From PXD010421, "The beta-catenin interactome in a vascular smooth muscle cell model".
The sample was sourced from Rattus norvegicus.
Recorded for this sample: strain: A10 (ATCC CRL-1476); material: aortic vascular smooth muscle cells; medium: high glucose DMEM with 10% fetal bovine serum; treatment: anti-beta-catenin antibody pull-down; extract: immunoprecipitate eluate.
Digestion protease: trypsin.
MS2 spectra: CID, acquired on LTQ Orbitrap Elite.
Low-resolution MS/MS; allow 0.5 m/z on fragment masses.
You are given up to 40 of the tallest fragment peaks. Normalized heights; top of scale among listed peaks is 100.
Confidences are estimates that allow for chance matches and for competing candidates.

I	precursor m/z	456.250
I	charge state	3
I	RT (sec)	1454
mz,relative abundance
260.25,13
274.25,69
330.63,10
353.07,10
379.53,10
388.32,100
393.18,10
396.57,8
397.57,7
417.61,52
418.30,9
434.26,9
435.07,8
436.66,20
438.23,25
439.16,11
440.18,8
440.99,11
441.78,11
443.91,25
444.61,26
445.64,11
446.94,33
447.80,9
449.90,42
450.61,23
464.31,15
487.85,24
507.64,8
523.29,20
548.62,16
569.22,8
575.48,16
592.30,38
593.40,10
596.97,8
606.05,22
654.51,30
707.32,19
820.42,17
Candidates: {"RPVH[Carbamidomethyl]LDQAAFR": "85%"}
Chemical formula: C60H95N21O16
Theoretical neutral mass: 1365.7266 Da
Backbone bonds with an ion: 8 of 10
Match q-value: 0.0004
Residues whose order the peaks leave open: P2-V3, F10-R11
Fragment assignments: 274.25 [b(4)++], 330.63 [b(5)++], 353.07 [b(3)+], 388.32 [b(6)++], 393.18 [y(3)+], 450.61 [parent-H2O+++], 464.31 [y(4)+], 487.85 [b(8)++], 507.64 [y(8)++], 523.29 [b(9)++], 592.30 [y(5)+], 593.40 [y(5)+ M+1], 606.05 [y(10)++], 707.32 [y(6)+], 820.42 [y(7)+]